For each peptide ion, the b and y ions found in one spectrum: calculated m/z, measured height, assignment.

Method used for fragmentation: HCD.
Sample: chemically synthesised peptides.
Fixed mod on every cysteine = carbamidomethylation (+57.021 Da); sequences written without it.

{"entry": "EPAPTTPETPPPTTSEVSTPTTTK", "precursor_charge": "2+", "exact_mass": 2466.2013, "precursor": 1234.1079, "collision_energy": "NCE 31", "mz_array": [147.11, 227.10, 248.16, 298.14, 395.19, 496.24, 547.31, 597.29, 648.36, 675.34, 694.34, 723.87, 735.39, 772.40, 822.92, 834.46, 924.43, 935.97, 963.50, 986.49, 1021.48, 1050.53, 1085.54, 1118.54, 1121.06, 1151.58, 1252.63, 1349.68, 1446.73, 1543.79, 1644.83, 1773.88, 1870.93, 1971.98], "intensity_array": [1, 8, 3, 4, 3, 3, 41, 18, 7, 3, 2, 17, 13, 56, 5, 8, 13, 12, 3, 4, 1, 5, 10, 1, 2, 4, 2, 11, 25, 100, 10, 2, 29, 2], "annotation": ["y1", "b2", "y2", "b3", "b4", "b5", "y5", "b6", "y6", "y13^2", "b7", "y14^2", "y7", "y15^2", "y16^2", "y8", "b9", "y18^2", "y9", "y19^2", "b10", "y10", "y21^2", "b11", "y22^2", "y11", "y12", "y13", "y14", "y15", "y16", "y17", "y18", "y19"]}

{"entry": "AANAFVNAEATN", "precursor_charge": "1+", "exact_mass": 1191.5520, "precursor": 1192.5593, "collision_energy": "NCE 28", "mz_array": [133.06, 143.08, 234.11, 257.12, 305.15, 328.16, 434.19, 475.23, 505.23, 574.30, 619.27, 688.34, 718.34, 759.38, 865.41, 888.42, 936.44, 959.46, 1050.49, 1060.51], "intensity_array": [5, 1, 9, 33, 11, 72, 10, 100, 8, 74, 28, 39, 16, 82, 5, 40, 1, 25, 1, 12], "annotation": ["y1", "b2", "y2", "b3", "y3", "b4", "y4", "b5", "y5", "b6", "y6", "b7", "y7", "b8", "y8", "b9", "y9", "b10", "y10", "b11"]}

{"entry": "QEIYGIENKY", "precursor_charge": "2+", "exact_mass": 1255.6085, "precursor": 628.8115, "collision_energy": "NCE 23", "mz_array": [182.08, 258.11, 310.18, 371.19, 424.22, 443.72, 500.26, 534.26, 553.26, 666.35, 704.36, 723.37, 833.40, 886.43, 947.45, 999.51, 1075.54, 1128.56], "intensity_array": [51, 44, 16, 31, 19, 22, 16, 9, 54, 9, 6, 100, 5, 87, 9, 46, 7, 10], "annotation": ["y1", "b2", "y2", "b3", "y3", "y7^2", "y8^2", "b4", "y4", "y5", "b6", "y6", "b7", "y7", "b8", "y8", "b9", "y9"]}

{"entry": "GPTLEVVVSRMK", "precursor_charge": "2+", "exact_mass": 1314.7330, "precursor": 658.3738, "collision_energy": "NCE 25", "mz_array": [147.11, 155.08, 256.13, 278.15, 369.21, 434.25, 498.26, 519.80, 521.29, 530.81, 581.34, 597.32, 620.35, 629.86, 696.39, 719.42, 818.49, 947.53, 1038.59, 1060.62, 1161.67, 1169.63], "intensity_array": [27, 12, 38, 15, 15, 16, 23, 16, 41, 16, 12, 24, 58, 19, 20, 100, 83, 82, 14, 22, 11, 14], "annotation": ["y1", "b2", "b3", "y2", "b4", "y3", "b5", "b10^2", "y4", "y9^2", "y10^2", "b6", "y5", "y11^2", "b7", "y6", "y7", "y8", "b10", "y9", "y10", "b11"]}